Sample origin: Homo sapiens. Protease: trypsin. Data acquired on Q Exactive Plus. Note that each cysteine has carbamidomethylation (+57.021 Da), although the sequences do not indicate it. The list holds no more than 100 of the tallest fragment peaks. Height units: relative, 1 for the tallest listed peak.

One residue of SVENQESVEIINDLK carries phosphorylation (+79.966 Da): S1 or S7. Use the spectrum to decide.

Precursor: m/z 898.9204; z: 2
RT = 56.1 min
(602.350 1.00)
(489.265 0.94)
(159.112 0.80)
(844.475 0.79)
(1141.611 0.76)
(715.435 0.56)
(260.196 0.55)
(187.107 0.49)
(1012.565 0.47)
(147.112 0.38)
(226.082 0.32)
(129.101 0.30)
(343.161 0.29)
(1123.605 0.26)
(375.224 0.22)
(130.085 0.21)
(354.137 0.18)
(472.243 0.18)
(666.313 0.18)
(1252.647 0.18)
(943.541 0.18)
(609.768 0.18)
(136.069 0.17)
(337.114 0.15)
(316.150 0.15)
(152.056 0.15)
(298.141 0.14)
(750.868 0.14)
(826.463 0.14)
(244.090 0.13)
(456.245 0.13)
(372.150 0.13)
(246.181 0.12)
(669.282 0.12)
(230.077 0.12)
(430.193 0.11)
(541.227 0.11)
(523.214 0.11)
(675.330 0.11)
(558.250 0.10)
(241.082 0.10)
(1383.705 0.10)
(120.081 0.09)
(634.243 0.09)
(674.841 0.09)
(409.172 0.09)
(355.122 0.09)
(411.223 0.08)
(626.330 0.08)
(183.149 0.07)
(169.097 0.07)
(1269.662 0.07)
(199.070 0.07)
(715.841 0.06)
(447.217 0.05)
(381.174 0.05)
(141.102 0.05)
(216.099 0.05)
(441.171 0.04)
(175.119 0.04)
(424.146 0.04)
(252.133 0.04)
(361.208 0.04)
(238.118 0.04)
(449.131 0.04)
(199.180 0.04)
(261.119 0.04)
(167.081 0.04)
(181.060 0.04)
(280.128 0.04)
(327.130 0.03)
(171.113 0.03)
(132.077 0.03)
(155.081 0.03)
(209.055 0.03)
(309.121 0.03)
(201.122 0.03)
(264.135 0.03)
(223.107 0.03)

The answer is S7, corresponding to SVENQES[+79.9663]VEIINDLK. On the basis of b2 at 187.107, b3 at 316.150 and b4 at 430.193, the site that fits is S7, not S1.

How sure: 0.99
Matched peaks: 147.112 (y1) | 260.196 (y2) | 375.224 (y3) | 489.265 (y4) | 602.350 (y5) | 715.435 (y6) | 844.475 (y7) | 943.541 (y8) | 187.107 (b2) | 316.150 (b3) | 430.193 (b4) | 558.250 (b5) | 129.101 (y1-18) | 130.085 (y1-17) | 472.243 (y4-17) | 826.463 (y7-18) | 1012.565 (y9-98) | 1141.611 (y10-98) | 1269.662 (y11-98) | 1383.705 (y12-98) | 169.097 (b2-18) | 298.141 (b3-18) | 541.227 (b5-17) | 669.282 (b6-18) | 159.112 (a2) | 230.077 (ND internal) | 343.161 (VEN internal) | 372.150 (ENQ internal) | 456.245 (IIND internal)